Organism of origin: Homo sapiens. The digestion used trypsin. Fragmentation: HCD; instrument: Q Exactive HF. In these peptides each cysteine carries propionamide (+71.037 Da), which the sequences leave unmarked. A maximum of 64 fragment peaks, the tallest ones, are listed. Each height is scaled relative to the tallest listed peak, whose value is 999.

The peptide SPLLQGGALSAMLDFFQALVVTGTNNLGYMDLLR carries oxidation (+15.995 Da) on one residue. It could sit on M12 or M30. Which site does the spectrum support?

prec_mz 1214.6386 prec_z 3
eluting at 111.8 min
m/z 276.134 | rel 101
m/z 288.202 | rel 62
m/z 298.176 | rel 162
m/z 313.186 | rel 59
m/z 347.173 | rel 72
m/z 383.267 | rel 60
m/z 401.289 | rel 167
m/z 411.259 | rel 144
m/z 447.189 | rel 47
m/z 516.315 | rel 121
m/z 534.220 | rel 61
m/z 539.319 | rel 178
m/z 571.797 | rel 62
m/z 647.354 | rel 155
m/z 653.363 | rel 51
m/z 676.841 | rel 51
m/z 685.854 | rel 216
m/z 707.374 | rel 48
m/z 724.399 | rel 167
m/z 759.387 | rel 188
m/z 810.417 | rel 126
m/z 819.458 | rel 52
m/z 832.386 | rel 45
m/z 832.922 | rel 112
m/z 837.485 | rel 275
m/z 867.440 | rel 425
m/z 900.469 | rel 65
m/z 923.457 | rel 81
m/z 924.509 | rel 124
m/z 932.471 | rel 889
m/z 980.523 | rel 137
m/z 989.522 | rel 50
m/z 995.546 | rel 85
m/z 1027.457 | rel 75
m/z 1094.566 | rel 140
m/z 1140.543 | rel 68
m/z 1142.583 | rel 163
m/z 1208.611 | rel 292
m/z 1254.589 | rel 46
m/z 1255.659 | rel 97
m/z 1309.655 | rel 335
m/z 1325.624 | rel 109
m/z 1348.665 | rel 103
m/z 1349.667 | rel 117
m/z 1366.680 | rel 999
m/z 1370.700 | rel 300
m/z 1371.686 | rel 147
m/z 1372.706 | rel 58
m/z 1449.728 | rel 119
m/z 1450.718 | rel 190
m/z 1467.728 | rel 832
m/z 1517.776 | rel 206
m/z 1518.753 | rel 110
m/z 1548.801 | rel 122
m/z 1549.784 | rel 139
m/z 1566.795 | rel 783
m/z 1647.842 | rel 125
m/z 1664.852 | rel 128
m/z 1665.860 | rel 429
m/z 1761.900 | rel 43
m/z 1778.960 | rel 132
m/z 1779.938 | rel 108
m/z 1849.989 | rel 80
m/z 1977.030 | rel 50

When tested against y(12) at 1366.680, y(13) at 1467.728 and y(14) at 1566.795, the placement at M12 holds and the placement at M30 does not. The peptide is SPLLQGGALSAM[Oxidation]LDFFQALVVTGTNNLGYMDLLR; the site is M12.

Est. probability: 0.99
Fragment matches:
288.202: y(2)
401.289: y(3)
516.315: y(4)
647.354: y(5)
810.417: y(6)
867.440: y(7)
980.523: y(8)
1094.566: y(9)
1208.611: y(10)
1309.655: y(11)
1366.680: y(12)
1467.728: y(13)
1566.795: y(14)
1665.860: y(15)
1778.960: y(16)
1849.989: y(17)
989.522: y(18)++
298.176: b(3)
411.259: b(4)
539.319: b(5)
653.363: b(7)
724.399: b(8)
837.485: b(9)
924.509: b(10)
995.546: b(11)
1142.583: b(12)
1255.659: b(13)
1370.700: b(14)
1517.776: b(15)
1664.852: b(16)
1977.030: b(19)
1348.665: y(12)-H2O
1349.667: y(12)-NH3
1449.728: y(13)-H2O
1450.718: y(13)-NH3
1548.801: y(14)-H2O
1549.784: y(14)-NH3
1647.842: y(15)-H2O
1761.900: y(16)-NH3
707.374: b(8)-NH3
383.267: a(4)
276.134: int(FQ)
313.186: int(QAL)
347.173: int(FQA)
447.189: int(AM[Oxidation]LD)